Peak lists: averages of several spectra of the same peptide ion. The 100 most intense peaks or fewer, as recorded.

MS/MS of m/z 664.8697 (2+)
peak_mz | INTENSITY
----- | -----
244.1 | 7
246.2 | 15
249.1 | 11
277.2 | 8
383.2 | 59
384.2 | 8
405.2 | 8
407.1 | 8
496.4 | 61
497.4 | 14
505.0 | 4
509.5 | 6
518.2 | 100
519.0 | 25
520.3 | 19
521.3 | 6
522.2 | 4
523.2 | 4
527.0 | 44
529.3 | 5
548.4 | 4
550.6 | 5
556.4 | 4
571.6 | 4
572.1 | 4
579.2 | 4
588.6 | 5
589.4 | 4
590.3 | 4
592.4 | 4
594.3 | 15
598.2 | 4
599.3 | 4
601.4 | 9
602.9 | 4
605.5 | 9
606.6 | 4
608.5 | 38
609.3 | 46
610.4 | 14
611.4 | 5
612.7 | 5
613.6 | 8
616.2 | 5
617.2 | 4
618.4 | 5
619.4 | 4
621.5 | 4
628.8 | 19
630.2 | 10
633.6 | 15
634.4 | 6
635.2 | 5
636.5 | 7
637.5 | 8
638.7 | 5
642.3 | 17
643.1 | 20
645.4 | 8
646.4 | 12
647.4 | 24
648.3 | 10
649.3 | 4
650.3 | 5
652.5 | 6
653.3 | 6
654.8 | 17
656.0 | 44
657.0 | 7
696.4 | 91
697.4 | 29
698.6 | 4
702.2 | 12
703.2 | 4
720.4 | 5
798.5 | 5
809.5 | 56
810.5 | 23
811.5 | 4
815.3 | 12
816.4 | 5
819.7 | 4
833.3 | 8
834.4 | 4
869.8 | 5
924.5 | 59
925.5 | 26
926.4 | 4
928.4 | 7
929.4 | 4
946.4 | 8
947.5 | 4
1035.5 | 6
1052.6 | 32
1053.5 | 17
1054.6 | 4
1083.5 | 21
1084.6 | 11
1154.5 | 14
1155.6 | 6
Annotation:
ion	m/z
y2	246.2
y3	383.2
y4	496.4
y5	609.3
y6	696.4
y7	809.5
y8	924.5
y9	1052.6
y9++	527.0
y10++	608.5
b2	277.2
b3	405.2
b4	520.3
b6	720.4
b8	946.4
b9	1083.5
b10	1154.5
y5-NH3	592.4
b5-NH3	616.2
a2	249.1
parent-H2O++	656.0
y3 isotope	384.2
y4 isotope	497.4
b4 isotope	521.3
y5 isotope	610.4
y6 isotope	697.4
y7 isotope	810.5
y8 isotope	925.5
b8 isotope	947.5
y9 isotope	1053.5
b9 isotope	1084.6
b10 isotope	1155.6
Peptide candidates:
#1 LYQDLSLLHAR: high, 99%
Mods: none | Share of listed intensity explained: 58% | Taxon: Rattus norvegicus | Residues whose order the peaks leave open: none

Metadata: Sample: Rattus norvegicus. Note that fragmentation was by CID. Fragment masses are of low resolution, good to about 0.5 m/z.